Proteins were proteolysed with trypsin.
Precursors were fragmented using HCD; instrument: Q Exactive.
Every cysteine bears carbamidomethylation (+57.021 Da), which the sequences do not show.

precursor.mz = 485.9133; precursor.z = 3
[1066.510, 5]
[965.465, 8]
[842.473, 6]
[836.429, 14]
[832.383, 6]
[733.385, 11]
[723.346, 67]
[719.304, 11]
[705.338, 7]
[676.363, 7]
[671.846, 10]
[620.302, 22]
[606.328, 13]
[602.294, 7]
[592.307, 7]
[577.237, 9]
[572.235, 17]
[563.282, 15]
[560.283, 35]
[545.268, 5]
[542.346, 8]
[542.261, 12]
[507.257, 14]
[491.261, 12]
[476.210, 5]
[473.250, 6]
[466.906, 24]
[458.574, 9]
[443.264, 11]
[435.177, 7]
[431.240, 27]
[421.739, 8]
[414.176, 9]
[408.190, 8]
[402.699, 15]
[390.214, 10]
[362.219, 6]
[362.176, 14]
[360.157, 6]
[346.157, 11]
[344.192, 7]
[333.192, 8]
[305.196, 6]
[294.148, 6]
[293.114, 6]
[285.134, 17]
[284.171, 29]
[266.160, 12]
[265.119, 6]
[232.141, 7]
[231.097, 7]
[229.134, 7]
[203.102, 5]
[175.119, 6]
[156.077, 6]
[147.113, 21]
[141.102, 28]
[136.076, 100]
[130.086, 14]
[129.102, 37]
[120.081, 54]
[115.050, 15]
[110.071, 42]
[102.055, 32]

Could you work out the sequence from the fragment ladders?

The precursor has m/z 485.9133 and charge 3+, which gives a neutral mass of 1454.718 Da.

Take water plus a proton (19.018) as the start and read the y series from the C-terminus:
y1 147.113: +128.095 = K
y2 284.171: +137.058 = H
y3 431.240: +147.069 = F
y4 560.283: +129.043 = E
y5 723.346: +163.063 = Y
y6 836.429: +113.083 = L/I
y7 965.465: +129.036 = E
y8 1066.510: +101.045 = T
Remainder from the last y ion to MH+: 389.22 = an unassigned stretch

b series, read from the N-terminus, starting from a proton (1.007):
b 390.214: +389.207 = an unassigned stretch
b 491.261: +101.047 = T
b 620.302: +129.041 = E
b 733.385: +113.083 = L/I

The steps fix <gap 389.207>TELYEFHK, where a mass stands for residues that they leave open. I and L are not distinguished.

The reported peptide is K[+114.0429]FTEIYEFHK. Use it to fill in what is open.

K[+114.0429]F weighs 389.206, for the gap of 389.207.
The whole peptide comes to 1454.719 Da, against 1454.718 measured.

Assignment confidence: 0.99
What each peak is:
mz,ion
136.076,imm Y
723.346,y5
120.081,imm F
110.071,imm H
129.102,y1-H2O
560.283,y4
102.055,imm E
284.171,y2
431.240,y3
620.302,b4
147.113,y1
285.134,int(FH)
130.086,y1-NH3
836.429,y6
362.176,y5 2+
491.261,b3
266.160,y2-H2O
733.385,b5
390.214,b2
414.176,int(EFH)
577.237,int(YEFH)
965.465,y7
231.097,int(TE)
592.307,a4
705.338,y5-H2O
602.294,b4-H2O
293.114,int(YE)
265.119,int(YE-CO)
473.250,b3-H2O
362.219,a2
1066.510,y8
203.102,int(TE-CO)